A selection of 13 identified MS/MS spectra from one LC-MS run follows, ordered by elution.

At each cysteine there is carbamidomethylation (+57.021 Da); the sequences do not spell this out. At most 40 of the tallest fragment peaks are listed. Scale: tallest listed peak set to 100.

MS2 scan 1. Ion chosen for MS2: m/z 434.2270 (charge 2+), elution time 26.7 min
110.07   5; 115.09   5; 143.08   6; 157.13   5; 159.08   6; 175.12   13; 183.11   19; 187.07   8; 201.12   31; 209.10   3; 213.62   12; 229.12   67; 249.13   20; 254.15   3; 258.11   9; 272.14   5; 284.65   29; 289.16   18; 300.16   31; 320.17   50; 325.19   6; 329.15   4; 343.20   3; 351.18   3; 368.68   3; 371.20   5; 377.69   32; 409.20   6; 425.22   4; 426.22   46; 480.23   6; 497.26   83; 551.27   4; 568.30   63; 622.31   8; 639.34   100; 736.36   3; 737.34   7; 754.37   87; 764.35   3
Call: LDAAAHNR - secure, 99%
Modified residues: none; Formula: C35H58N14O12; Matched intensity: 94%; Bond coverage: 7 of 7
Assignments:
110.07   5 "imm(H)"; 115.09   5 "internal-AA-CO"; 143.08   6 "internal-AA"; 157.13   5 "?"; 159.08   6 "internal-DA-CO"; 175.12   13 "y_1"; 183.11   19 "?"; 187.07   8 "internal-DA"; 201.12   31 "a_2"; 209.10   3 "internal-AH"; 213.62   12 "?"; 229.12   67 "b_2"; 249.13   20 "y_4^2"; 254.15   3 "?"; 258.11   9 "internal-DAA"; 272.14   5 "y_2-NH3"; 284.65   29 "y_5^2"; 289.16   18 "y_2"; 300.16   31 "b_3"; 320.17   50 "y_6^2"; 325.19   6 "?"; 329.15   4 "internal-DAAA"; 343.20   3 "a_4"; 351.18   3 "internal-AAAH"; 368.68   3 "y_7-H2O^2"; 371.20   5 "b_4"; 377.69   32 "y_7^2"; 409.20   6 "y_3-NH3"; 425.22   4 "parent-H2O^2"; 426.22   46 "y_3"; 480.23   6 "y_4-NH3"; 497.26   83 "y_4"; 551.27   4 "y_5-NH3"; 568.30   63 "y_5"; 622.31   8 "y_6-NH3"; 639.34   100 "y_6"; 736.36   3 "y_7-H2O"; 737.34   7 "y_7-NH3"; 754.37   87 "y_7"; 764.35   3 "?"

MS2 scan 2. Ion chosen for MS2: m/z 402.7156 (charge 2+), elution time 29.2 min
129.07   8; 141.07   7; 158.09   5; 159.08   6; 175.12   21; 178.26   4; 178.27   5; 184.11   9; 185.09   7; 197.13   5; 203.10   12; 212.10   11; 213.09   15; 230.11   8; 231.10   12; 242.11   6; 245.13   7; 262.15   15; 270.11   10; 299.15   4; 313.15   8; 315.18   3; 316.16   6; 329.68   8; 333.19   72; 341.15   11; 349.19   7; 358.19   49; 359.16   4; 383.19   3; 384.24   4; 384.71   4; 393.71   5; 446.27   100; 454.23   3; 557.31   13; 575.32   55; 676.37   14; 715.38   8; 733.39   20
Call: AGTEIASR - secure, 99%
Modified residues: none; Formula: C32H57N11O13; Matched intensity: 87%; Bond coverage: 7 of 7
Assignments:
129.07   8 "b_2"; 141.07   7 "internal-GT-H2O"; 158.09   5 "y_1-NH3"; 159.08   6 "internal-GT"; 175.12   21 "y_1"; 178.26   4 "?"; 178.27   5 "?"; 184.11   9 "?"; 185.09   7 "?"; 197.13   5 "?"; 203.10   12 "internal-TE-CO"; 212.10   11 "b_3-H2O"; 213.09   15 "internal-TE-H2O"; 230.11   8 "b_3"; 231.10   12 "internal-TE"; 242.11   6 "?"; 245.13   7 "y_2-NH3"; 262.15   15 "y_2"; 270.11   10 "?"; 299.15   4 "?"; 313.15   8 "?"; 315.18   3 "y_3-H2O"; 316.16   6 "y_3-NH3"; 329.68   8 "y_6-H2O^2"; 333.19   72 "y_3"; 341.15   11 "b_4-H2O"; 349.19   7 "?"; 358.19   49 "y_7-H2O^2"; 359.16   4 "b_4"; 383.19   3 "?"; 384.24   4 "?"; 384.71   4 "?"; 393.71   5 "parent-H2O^2"; 446.27   100 "y_4"; 454.23   3 "b_5-H2O"; 557.31   13 "y_5-H2O"; 575.32   55 "y_5"; 676.37   14 "y_6"; 715.38   8 "y_7-H2O"; 733.39   20 "y_7"

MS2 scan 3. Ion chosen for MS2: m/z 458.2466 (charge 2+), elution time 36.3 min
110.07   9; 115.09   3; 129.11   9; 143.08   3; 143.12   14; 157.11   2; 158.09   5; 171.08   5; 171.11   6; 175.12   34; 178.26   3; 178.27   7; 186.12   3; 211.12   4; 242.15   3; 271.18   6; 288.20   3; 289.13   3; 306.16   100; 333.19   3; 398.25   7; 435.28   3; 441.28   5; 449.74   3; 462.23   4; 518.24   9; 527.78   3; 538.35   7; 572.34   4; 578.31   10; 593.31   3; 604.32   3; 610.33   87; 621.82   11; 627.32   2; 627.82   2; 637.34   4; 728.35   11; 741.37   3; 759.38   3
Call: GLARPDMR - secure, 98%
Modified residues: none; Formula: C37H66N14O11S; Matched intensity: 71%; Bond coverage: 5 of 7
Assignments:
110.07   9 "?"; 115.09   3 "?"; 129.11   9 "?"; 143.08   3 "?"; 143.12   14 "a_2"; 157.11   2 "y_1-H2O"; 158.09   5 "y_1-NH3"; 171.08   5 "?"; 171.11   6 "b_2"; 175.12   34 "y_1"; 178.26   3 "?"; 178.27   7 "?"; 186.12   3 "?"; 211.12   4 "?"; 242.15   3 "b_3"; 271.18   6 "?"; 288.20   3 "?"; 289.13   3 "y_2-NH3"; 306.16   100 "y_2"; 333.19   3 "?"; 398.25   7 "b_4"; 435.28   3 "?"; 441.28   5 "?"; 449.74   3 "parent-NH3^2"; 462.23   4 "?"; 518.24   9 "y_4"; 527.78   3 "?"; 538.35   7 "?"; 572.34   4 "?"; 578.31   10 "?"; 593.31   3 "b_6-NH3"; 604.32   3 "?"; 610.33   87 "b_6"; 621.82   11 "?"; 627.32   2 "?"; 627.82   2 "?"; 637.34   4 "?"; 728.35   11 "y_6-NH3"; 741.37   3 "b_7"; 759.38   3 "?"

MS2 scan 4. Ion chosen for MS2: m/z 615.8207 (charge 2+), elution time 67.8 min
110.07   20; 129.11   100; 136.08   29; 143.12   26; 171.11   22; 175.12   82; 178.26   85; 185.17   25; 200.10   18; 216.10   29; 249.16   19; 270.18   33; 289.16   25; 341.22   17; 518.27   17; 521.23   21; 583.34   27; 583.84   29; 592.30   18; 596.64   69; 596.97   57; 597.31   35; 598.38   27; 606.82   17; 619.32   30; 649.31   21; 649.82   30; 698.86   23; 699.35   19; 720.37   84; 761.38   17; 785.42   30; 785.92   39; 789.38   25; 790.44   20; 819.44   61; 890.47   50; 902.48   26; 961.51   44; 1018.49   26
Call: LVEQLTNEER - probable, 90%
Modified residues: none; Formula: C51H87N15O20; Matched intensity: 14%; Bond coverage: 4 of 9
Assignments:
110.07   20 "?"; 129.11   100 "?"; 136.08   29 "?"; 143.12   26 "?"; 171.11   22 "?"; 175.12   82 "y_1"; 178.26   85 "?"; 185.17   25 "a_2"; 200.10   18 "?"; 216.10   29 "?"; 249.16   19 "?"; 270.18   33 "?"; 289.16   25 "?"; 341.22   17 "?"; 518.27   17 "?"; 521.23   21 "?"; 583.34   27 "b_5"; 583.84   29 "?"; 592.30   18 "?"; 596.64   69 "?"; 596.97   57 "?"; 597.31   35 "?"; 598.38   27 "?"; 606.82   17 "parent-H2O^2"; 619.32   30 "?"; 649.31   21 "?"; 649.82   30 "?"; 698.86   23 "?"; 699.35   19 "?"; 720.37   84 "?"; 761.38   17 "y_6"; 785.42   30 "?"; 785.92   39 "?"; 789.38   25 "?"; 790.44   20 "?"; 819.44   61 "?"; 890.47   50 "?"; 902.48   26 "?"; 961.51   44 "?"; 1018.49   26 "y_8"
Apparently also in the isolation window: GIVAAVTTTQGGR (2+, m/z 615.85): b_2 171.11, b_3 270.18, y_3 289.16, b_4 341.22, y_5 518.27, y_6 619.32, y_7 720.37, y_8 819.44, y_9 890.47, y_10 961.51

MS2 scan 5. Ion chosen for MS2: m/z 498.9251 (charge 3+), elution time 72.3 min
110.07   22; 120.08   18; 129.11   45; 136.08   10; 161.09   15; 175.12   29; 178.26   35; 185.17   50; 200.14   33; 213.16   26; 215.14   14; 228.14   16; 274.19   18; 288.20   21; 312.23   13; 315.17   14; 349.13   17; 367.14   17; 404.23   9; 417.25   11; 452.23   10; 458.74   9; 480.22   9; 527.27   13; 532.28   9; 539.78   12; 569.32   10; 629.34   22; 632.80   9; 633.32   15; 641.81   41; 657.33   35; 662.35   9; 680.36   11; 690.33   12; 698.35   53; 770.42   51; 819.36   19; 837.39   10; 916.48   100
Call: VLNDHPSVTDELR - secure, 99%
Modified residues: none; Formula: C63H103N19O23; Matched intensity: 54%; Bond coverage: 9 of 12
Assignments:
110.07   22 "imm(H)"; 120.08   18 "?"; 129.11   45 "?"; 136.08   10 "?"; 161.09   15 "?"; 175.12   29 "y_1"; 178.26   35 "?"; 185.17   50 "a_2"; 200.14   33 "internal-LN-CO"; 213.16   26 "b_2"; 215.14   14 "?"; 228.14   16 "internal-LN"; 274.19   18 "?"; 288.20   21 "y_2"; 312.23   13 "?"; 315.17   14 "?"; 349.13   17 "?"; 367.14   17 "internal-NDH"; 404.23   9 "?"; 417.25   11 "y_3"; 452.23   10 "?"; 458.74   9 "y_8^2"; 480.22   9 "internal-LNDH"; 527.27   13 "y_9^2"; 532.28   9 "y_4"; 539.78   12 "?"; 569.32   10 "?"; 629.34   22 "?"; 632.80   9 "y_11-H2O^2"; 633.32   15 "y_5"; 641.81   41 "y_11^2"; 657.33   35 "?"; 662.35   9 "?"; 680.36   11 "?"; 690.33   12 "?"; 698.35   53 "y_12^2"; 770.42   51 "?"; 819.36   19 "?"; 837.39   10 "?"; 916.48   100 "y_8"

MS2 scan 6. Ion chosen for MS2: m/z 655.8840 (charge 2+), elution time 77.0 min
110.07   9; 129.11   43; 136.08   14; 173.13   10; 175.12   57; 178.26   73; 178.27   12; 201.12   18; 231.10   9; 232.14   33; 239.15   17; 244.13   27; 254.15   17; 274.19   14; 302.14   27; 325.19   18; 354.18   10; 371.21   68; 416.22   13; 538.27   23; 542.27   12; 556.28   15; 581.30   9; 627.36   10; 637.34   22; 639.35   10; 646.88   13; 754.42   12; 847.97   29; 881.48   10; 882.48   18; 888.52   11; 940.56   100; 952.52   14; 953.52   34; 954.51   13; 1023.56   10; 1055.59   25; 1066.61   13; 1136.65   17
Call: VRDPGNLGTIIR - probable, 90%
Modified residues: none; Formula: C56H99N19O17; Matched intensity: 35%; Bond coverage: 4 of 11
Assignments:
110.07   9 "?"; 129.11   43 "?"; 136.08   14 "?"; 173.13   10 "?"; 175.12   57 "y_1"; 178.26   73 "?"; 178.27   12 "?"; 201.12   18 "?"; 231.10   9 "?"; 232.14   33 "?"; 239.15   17 "b_2-NH3"; 244.13   27 "?"; 254.15   17 "?"; 274.19   14 "?"; 302.14   27 "?"; 325.19   18 "?"; 354.18   10 "b_3-NH3"; 371.21   68 "b_3"; 416.22   13 "?"; 538.27   23 "?"; 542.27   12 "?"; 556.28   15 "?"; 581.30   9 "?"; 627.36   10 "?"; 637.34   22 "?"; 639.35   10 "?"; 646.88   13 "parent-H2O^2"; 754.42   12 "?"; 847.97   29 "?"; 881.48   10 "?"; 882.48   18 "?"; 888.52   11 "?"; 940.56   100 "y_9"; 952.52   14 "?"; 953.52   34 "?"; 954.51   13 "?"; 1023.56   10 "b_10"; 1055.59   25 "y_10"; 1066.61   13 "?"; 1136.65   17 "b_11"

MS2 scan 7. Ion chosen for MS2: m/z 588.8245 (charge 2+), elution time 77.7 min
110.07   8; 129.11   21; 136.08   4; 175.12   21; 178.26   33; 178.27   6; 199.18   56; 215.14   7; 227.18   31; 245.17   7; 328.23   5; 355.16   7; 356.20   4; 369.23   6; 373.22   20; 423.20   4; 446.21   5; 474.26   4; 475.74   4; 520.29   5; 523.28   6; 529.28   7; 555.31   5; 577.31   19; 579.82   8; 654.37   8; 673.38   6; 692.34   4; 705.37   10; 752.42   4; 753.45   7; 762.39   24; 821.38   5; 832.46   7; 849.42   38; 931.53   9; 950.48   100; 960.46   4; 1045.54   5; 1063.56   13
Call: ILTSGQGFPTR - secure, 99%
Modified residues: none; Formula: C52H85N15O16; Matched intensity: 69%; Bond coverage: 9 of 10
Assignments:
110.07   8 "?"; 129.11   21 "?"; 136.08   4 "?"; 175.12   21 "y_1"; 178.26   33 "?"; 178.27   6 "?"; 199.18   56 "a_2"; 215.14   7 "internal-LT"; 227.18   31 "b_2"; 245.17   7 "?"; 328.23   5 "b_3"; 355.16   7 "?"; 356.20   4 "y_3-NH3"; 369.23   6 "?"; 373.22   20 "y_3"; 423.20   4 "?"; 446.21   5 "?"; 474.26   4 "?"; 475.74   4 "y_9^2"; 520.29   5 "y_4"; 523.28   6 "y_10-H2O^2"; 529.28   7 "?"; 555.31   5 "?"; 577.31   19 "y_5"; 579.82   8 "parent-H2O^2"; 654.37   8 "?"; 673.38   6 "?"; 692.34   4 "?"; 705.37   10 "y_6"; 752.42   4 "?"; 753.45   7 "?"; 762.39   24 "y_7"; 821.38   5 "?"; 832.46   7 "?"; 849.42   38 "y_8"; 931.53   9 "?"; 950.48   100 "y_9"; 960.46   4 "?"; 1045.54   5 "y_10-H2O"; 1063.56   13 "y_10"

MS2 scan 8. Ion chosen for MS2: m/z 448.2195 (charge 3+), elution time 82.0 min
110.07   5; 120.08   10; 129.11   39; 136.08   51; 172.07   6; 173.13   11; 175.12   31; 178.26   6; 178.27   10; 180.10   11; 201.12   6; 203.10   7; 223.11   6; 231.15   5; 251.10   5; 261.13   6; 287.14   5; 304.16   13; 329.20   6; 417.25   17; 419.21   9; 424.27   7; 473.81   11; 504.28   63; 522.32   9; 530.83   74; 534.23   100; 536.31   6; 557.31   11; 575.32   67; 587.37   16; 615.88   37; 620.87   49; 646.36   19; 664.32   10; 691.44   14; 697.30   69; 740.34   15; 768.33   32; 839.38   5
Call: RFDDYAASLER - secure, 99%
Modified residues: none; Formula: C58H87N17O20; Matched intensity: 61%; Bond coverage: 8 of 10
Assignments:
110.07   5 "?"; 120.08   10 "imm(F)"; 129.11   39 "?"; 136.08   51 "imm(Y)"; 172.07   6 "?"; 173.13   11 "internal-SL-CO"; 175.12   31 "y_1"; 178.26   6 "?"; 178.27   10 "?"; 180.10   11 "?"; 201.12   6 "internal-SL"; 203.10   7 "?"; 223.11   6 "?"; 231.15   5 "?"; 251.10   5 "?"; 261.13   6 "?"; 287.14   5 "y_2-NH3"; 304.16   13 "y_2"; 329.20   6 "?"; 417.25   17 "y_3"; 419.21   9 "b_3"; 424.27   7 "?"; 473.81   11 "?"; 504.28   63 "y_4"; 522.32   9 "?"; 530.83   74 "?"; 534.23   100 "b_4"; 536.31   6 "?"; 557.31   11 "y_5-H2O"; 575.32   67 "y_5"; 587.37   16 "?"; 615.88   37 "?"; 620.87   49 "?"; 646.36   19 "y_6"; 664.32   10 "?"; 691.44   14 "?"; 697.30   69 "b_5"; 740.34   15 "a_6"; 768.33   32 "b_6"; 839.38   5 "b_7"

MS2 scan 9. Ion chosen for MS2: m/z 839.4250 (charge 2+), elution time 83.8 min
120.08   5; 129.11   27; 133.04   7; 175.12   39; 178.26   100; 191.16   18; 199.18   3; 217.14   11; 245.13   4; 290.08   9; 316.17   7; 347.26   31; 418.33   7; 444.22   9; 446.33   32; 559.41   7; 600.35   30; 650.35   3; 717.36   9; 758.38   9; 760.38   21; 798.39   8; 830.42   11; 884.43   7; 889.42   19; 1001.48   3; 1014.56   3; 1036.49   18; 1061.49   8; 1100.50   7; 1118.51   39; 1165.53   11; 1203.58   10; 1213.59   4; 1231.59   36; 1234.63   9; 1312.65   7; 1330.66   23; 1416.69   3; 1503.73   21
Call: MIAAAYEIGASRPGDR - probable, 90%
Modified residues: none; Formula: C71H116N22O23S; Matched intensity: 22%; Bond coverage: 4 of 15
Assignments:
120.08   5 "?"; 129.11   27 "?"; 133.04   7 "?"; 175.12   39 "y_1"; 178.26   100 "?"; 191.16   18 "?"; 199.18   3 "?"; 217.14   11 "a_2"; 245.13   4 "b_2"; 290.08   9 "?"; 316.17   7 "b_3"; 347.26   31 "?"; 418.33   7 "?"; 444.22   9 "y_4"; 446.33   32 "?"; 559.41   7 "?"; 600.35   30 "?"; 650.35   3 "?"; 717.36   9 "y_14^2"; 758.38   9 "?"; 760.38   21 "?"; 798.39   8 "y_8-NH3"; 830.42   11 "parent-H2O^2"; 884.43   7 "?"; 889.42   19 "?"; 1001.48   3 "?"; 1014.56   3 "?"; 1036.49   18 "?"; 1061.49   8 "?"; 1100.50   7 "?"; 1118.51   39 "?"; 1165.53   11 "?"; 1203.58   10 "y_11-NH3"; 1213.59   4 "?"; 1231.59   36 "?"; 1234.63   9 "b_12"; 1312.65   7 "?"; 1330.66   23 "?"; 1416.69   3 "y_14-NH3"; 1503.73   21 "b_15"

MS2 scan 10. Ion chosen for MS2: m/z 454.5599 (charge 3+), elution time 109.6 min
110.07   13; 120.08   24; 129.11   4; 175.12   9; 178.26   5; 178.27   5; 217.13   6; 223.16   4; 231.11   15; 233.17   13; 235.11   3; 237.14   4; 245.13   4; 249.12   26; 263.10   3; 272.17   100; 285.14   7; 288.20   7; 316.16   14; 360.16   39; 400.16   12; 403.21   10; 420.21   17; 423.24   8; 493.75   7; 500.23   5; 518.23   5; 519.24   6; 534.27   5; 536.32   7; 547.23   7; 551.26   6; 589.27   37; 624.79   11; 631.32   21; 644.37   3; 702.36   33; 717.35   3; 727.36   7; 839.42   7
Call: LFDFHIADNNR - secure, 99%
Modified residues: none; Formula: C61H88N18O18; Matched intensity: 40%; Bond coverage: 9 of 10
Assignments:
110.07   13 "imm(H)"; 120.08   24 "imm(F)"; 129.11   4 "?"; 175.12   9 "y_1"; 178.26   5 "?"; 178.27   5 "?"; 217.13   6 "?"; 223.16   4 "?"; 231.11   15 "?"; 233.17   13 "a_2"; 235.11   3 "?"; 237.14   4 "?"; 245.13   4 "?"; 249.12   26 "?"; 263.10   3 "?"; 272.17   100 "?"; 285.14   7 "?"; 288.20   7 "?"; 316.16   14 "?"; 360.16   39 "?"; 400.16   12 "internal-DFH"; 403.21   10 "y_3"; 420.21   17 "y_7^2"; 423.24   8 "?"; 493.75   7 "y_8^2"; 500.23   5 "?"; 518.23   5 "y_4"; 519.24   6 "?"; 534.27   5 "?"; 536.32   7 "?"; 547.23   7 "internal-FDFH"; 551.26   6 "y_9^2"; 589.27   37 "y_5"; 624.79   11 "y_10^2"; 631.32   21 "?"; 644.37   3 "?"; 702.36   33 "y_6"; 717.35   3 "?"; 727.36   7 "?"; 839.42   7 "y_7"

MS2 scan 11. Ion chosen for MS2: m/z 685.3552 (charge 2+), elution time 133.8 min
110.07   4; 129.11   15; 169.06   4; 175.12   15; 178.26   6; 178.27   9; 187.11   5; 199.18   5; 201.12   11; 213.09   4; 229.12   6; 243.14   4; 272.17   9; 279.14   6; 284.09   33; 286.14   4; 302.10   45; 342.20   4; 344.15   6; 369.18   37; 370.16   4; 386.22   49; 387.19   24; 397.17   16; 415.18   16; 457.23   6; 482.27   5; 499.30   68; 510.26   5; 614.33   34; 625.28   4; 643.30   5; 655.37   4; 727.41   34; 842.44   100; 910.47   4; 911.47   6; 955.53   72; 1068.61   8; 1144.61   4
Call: EGDIIDIDIPNR - secure, 99%
Modified residues: none; Formula: C58H96N16O22; Matched intensity: 81%; Bond coverage: 8 of 11
Assignments:
110.07   4 "?"; 129.11   15 "?"; 169.06   4 "b_2-H2O"; 175.12   15 "y_1"; 178.26   6 "?"; 178.27   9 "?"; 187.11   5 "?"; 199.18   5 "?"; 201.12   11 "internal-DI-CO"; 213.09   4 "?"; 229.12   6 "internal-DI"; 243.14   4 "?"; 272.17   9 "?"; 279.14   6 "?"; 284.09   33 "b_3-H2O"; 286.14   4 "internal-GDI"; 302.10   45 "b_3"; 342.20   4 "internal-DII"; 344.15   6 "internal-DID"; 369.18   37 "?"; 370.16   4 "?"; 386.22   49 "y_3"; 387.19   24 "a_4"; 397.17   16 "b_4-H2O"; 415.18   16 "b_4"; 457.23   6 "internal-DIID"; 482.27   5 "?"; 499.30   68 "y_4"; 510.26   5 "b_5-H2O"; 614.33   34 "y_5"; 625.28   4 "b_6-H2O"; 643.30   5 "b_6"; 655.37   4 "?"; 727.41   34 "y_6"; 842.44   100 "y_7"; 910.47   4 "?"; 911.47   6 "?"; 955.53   72 "y_8"; 1068.61   8 "y_9"; 1144.61   4 "?"

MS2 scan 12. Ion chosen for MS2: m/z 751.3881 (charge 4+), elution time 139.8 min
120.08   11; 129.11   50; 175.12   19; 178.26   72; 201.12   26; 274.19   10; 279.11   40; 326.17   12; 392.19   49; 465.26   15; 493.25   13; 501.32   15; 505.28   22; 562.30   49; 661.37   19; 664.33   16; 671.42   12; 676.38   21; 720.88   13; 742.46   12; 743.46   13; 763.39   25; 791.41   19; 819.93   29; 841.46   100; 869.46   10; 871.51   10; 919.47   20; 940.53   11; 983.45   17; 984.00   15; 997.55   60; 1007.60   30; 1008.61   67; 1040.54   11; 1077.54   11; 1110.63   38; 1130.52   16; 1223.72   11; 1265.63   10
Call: TPHQAPVFGGHAPLDIVTSGTQDGLMTVR - probable, 90%
Modified residues: none; Formula: C131H208N38O41S; Matched intensity: 18%; Bond coverage: 9 of 28
Assignments:
120.08   11 "imm(F)"; 129.11   50 "?"; 175.12   19 "y_1"; 178.26   72 "?"; 201.12   26 "?"; 274.19   10 "y_2"; 279.11   40 "?"; 326.17   12 "?"; 392.19   49 "?"; 465.26   15 "?"; 493.25   13 "?"; 501.32   15 "?"; 505.28   22 "?"; 562.30   49 "?"; 661.37   19 "?"; 664.33   16 "?"; 671.42   12 "?"; 676.38   21 "y_6"; 720.88   13 "?"; 742.46   12 "?"; 743.46   13 "?"; 763.39   25 "b_15^2"; 791.41   19 "y_7"; 819.93   29 "b_16^2"; 841.46   100 "?"; 869.46   10 "b_17^2"; 871.51   10 "?"; 919.47   20 "y_8"; 940.53   11 "?"; 983.45   17 "?"; 984.00   15 "?"; 997.55   60 "?"; 1007.60   30 "?"; 1008.61   67 "?"; 1040.54   11 "?"; 1077.54   11 "y_10"; 1110.63   38 "?"; 1130.52   16 "?"; 1223.72   11 "?"; 1265.63   10 "y_12"

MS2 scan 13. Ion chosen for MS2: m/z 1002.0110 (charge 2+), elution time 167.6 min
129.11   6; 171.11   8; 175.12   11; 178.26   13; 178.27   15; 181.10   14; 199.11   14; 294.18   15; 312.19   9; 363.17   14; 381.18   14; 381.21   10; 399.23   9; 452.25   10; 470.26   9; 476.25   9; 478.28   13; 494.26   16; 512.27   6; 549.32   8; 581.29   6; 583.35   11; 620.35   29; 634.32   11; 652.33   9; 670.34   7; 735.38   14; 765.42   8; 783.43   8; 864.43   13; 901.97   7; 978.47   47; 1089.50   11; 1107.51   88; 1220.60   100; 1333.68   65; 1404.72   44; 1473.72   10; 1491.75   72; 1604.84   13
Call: EAPTLSALLENEDAAGFVR - secure, 99%
Modified residues: none; Formula: C87H139N23O31; Matched intensity: 88%; Bond coverage: 14 of 18
Assignments:
129.11   6 "?"; 171.11   8 "internal-PT-CO"; 175.12   11 "y_1"; 178.26   13 "?"; 178.27   15 "?"; 181.10   14 "internal-PT-H2O"; 199.11   14 "internal-PT"; 294.18   15 "internal-PTL-H2O"; 312.19   9 "internal-PTL"; 363.17   14 "?"; 381.18   14 "b_4-H2O"; 381.21   10 "?"; 399.23   9 "internal-PTLS"; 452.25   10 "?"; 470.26   9 "internal-LLEN"; 476.25   9 "?"; 478.28   13 "y_4"; 494.26   16 "b_5-H2O"; 512.27   6 "b_5"; 549.32   8 "y_5"; 581.29   6 "b_6-H2O"; 583.35   11 "internal-PTLSAL"; 620.35   29 "y_6"; 634.32   11 "?"; 652.33   9 "b_7-H2O"; 670.34   7 "b_7"; 735.38   14 "y_7"; 765.42   8 "b_8-H2O"; 783.43   8 "b_8"; 864.43   13 "y_8"; 901.97   7 "y_17^2"; 978.47   47 "y_9"; 1089.50   11 "y_10-H2O"; 1107.51   88 "y_10"; 1220.60   100 "y_11"; 1333.68   65 "y_12"; 1404.72   44 "y_13"; 1473.72   10 "?"; 1491.75   72 "y_14"; 1604.84   13 "y_15"

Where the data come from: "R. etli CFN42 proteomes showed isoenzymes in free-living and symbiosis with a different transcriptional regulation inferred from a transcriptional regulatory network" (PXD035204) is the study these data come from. Biological source: Rhizobium etli CFN 42. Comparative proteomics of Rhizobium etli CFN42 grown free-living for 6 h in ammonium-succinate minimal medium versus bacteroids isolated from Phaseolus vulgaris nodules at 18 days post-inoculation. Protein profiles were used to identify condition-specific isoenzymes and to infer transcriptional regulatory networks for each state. Experimental condition: strain: CFN42; material: bacteroids from root nodules; setting: symbiosis with Phaseolus vulgaris; time: 18 days post-inoculation. Protein cleavage by trypsin. The peptide ions were fragmented by HCD; the mass spectrometer was LTQ.